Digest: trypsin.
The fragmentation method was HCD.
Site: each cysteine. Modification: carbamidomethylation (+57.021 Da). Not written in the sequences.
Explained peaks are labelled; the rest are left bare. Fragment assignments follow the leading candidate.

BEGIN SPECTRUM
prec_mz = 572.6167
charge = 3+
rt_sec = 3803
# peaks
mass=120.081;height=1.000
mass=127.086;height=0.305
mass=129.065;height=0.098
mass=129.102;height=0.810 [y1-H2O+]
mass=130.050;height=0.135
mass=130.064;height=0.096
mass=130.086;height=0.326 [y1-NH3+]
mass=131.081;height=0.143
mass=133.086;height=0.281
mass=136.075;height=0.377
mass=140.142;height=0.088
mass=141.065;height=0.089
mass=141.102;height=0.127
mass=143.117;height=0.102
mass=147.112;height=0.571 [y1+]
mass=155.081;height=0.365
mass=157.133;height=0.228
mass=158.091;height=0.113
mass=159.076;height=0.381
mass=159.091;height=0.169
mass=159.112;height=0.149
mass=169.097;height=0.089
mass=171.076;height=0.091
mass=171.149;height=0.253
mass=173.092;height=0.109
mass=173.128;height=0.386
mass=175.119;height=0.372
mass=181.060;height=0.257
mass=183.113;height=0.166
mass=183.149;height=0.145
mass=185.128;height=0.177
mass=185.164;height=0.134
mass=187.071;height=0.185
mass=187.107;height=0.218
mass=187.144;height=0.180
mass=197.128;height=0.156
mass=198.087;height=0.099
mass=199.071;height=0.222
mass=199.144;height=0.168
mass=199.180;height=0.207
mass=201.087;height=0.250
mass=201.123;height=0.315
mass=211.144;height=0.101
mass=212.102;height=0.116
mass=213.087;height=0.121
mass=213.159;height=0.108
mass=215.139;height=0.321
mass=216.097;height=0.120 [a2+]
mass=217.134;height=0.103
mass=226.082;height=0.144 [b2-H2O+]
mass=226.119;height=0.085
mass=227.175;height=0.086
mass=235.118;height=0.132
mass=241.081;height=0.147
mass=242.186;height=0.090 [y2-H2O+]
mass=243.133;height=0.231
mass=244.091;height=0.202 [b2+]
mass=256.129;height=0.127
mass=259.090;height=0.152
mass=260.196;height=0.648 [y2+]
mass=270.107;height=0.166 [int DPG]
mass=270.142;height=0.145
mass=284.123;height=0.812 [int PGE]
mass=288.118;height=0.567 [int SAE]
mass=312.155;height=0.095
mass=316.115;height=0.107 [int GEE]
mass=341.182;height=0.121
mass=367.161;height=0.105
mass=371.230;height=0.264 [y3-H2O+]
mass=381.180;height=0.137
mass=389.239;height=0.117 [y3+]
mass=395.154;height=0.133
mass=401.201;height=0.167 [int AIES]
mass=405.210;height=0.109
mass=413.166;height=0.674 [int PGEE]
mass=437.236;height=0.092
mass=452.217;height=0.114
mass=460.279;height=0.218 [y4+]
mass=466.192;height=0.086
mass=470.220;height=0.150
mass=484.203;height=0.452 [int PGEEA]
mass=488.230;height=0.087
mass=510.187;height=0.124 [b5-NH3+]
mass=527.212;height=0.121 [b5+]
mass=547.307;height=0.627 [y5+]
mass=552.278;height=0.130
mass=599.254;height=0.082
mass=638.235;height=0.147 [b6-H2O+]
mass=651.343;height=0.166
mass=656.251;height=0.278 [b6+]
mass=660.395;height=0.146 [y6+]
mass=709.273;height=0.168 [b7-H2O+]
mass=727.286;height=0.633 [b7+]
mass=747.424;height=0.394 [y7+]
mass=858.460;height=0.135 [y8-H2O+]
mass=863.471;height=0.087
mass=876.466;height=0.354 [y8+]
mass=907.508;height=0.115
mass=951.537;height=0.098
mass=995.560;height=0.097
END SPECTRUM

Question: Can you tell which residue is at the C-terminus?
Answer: Lysine [K].

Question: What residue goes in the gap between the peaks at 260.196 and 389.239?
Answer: Gap 129.043: glutamate (E), residue mass 129.043.

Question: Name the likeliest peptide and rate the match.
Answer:
1. QDPGEEAIESLSAELK (0.99)